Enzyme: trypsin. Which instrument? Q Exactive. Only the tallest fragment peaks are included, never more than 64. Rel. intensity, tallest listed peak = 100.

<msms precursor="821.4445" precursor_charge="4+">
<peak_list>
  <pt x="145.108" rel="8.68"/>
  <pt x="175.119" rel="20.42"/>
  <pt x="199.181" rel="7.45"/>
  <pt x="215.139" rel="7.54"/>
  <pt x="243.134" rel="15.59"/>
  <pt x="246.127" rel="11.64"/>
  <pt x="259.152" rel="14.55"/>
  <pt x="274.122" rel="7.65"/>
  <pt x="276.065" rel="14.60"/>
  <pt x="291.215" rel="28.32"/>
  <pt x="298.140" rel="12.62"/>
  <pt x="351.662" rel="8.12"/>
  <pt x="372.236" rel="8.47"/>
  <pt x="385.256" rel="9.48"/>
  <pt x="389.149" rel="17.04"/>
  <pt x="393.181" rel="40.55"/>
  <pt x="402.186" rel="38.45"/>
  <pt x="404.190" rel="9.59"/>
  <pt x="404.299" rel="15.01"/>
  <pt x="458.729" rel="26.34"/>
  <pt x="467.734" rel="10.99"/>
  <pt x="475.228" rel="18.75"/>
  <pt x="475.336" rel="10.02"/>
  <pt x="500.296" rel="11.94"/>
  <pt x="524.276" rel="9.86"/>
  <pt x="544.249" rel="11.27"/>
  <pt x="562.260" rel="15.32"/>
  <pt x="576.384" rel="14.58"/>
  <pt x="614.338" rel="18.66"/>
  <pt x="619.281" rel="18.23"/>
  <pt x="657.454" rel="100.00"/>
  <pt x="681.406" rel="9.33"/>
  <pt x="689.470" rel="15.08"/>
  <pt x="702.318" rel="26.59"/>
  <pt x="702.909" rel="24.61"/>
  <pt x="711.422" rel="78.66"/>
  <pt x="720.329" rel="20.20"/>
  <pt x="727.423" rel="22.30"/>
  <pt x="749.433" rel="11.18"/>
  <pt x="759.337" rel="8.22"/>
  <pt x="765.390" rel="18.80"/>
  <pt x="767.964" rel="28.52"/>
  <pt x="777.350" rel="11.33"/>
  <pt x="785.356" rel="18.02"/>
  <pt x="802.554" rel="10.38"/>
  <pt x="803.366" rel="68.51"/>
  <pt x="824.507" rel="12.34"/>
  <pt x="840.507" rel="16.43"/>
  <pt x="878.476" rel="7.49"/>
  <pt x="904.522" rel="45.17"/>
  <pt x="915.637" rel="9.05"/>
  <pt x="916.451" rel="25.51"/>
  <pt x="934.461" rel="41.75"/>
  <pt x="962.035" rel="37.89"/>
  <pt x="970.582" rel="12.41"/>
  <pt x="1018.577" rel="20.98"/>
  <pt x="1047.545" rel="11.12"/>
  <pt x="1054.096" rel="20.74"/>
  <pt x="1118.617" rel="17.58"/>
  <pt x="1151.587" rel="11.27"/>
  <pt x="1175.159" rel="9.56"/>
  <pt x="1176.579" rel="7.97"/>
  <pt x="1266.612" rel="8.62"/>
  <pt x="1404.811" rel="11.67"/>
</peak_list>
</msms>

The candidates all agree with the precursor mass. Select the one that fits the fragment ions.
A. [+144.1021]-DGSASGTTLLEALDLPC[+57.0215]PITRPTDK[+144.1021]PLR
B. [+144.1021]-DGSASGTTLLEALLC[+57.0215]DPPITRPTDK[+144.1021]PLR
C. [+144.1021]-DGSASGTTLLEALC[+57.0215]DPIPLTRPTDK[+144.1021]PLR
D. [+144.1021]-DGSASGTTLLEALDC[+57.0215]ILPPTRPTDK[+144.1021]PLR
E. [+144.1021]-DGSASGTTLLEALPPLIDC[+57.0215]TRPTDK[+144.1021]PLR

The answer is D, [+144.1021]-DGSASGTTLLEALDC[+57.0215]ILPPTRPTDK[+144.1021]PLR. Ion matches (b and y): 18 for A, 18 for B, 18 for C, 21 for D and 17 for E.

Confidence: near certain
Peak annotations:
175.119 y1
385.256 y3
657.454 y4
970.582 y7
711.422 y11^2+
767.964 y12^2+
824.507 y13^2+
904.522 y14^2+
962.035 y15^2+
1018.577 y16^2+
1054.096 y17^2+
1118.617 y18^2+
1175.159 y19^2+
404.190 b3
475.228 b4
562.260 b5
619.281 b6
720.329 b7
934.461 b9
1047.545 b10
1176.579 b11
1404.811 y11-17
702.909 y11-17^2+
544.249 b5-18
702.318 b7-18
803.366 b8-18
916.451 b9-18
215.139 int(TL)
243.134 int(LE)
246.127 int(C[+57.0215]I-28)
274.122 int(C[+57.0215]I)
276.065 int(DC[+57.0215])
389.149 int(LDC[+57.0215])
145.108 whole tag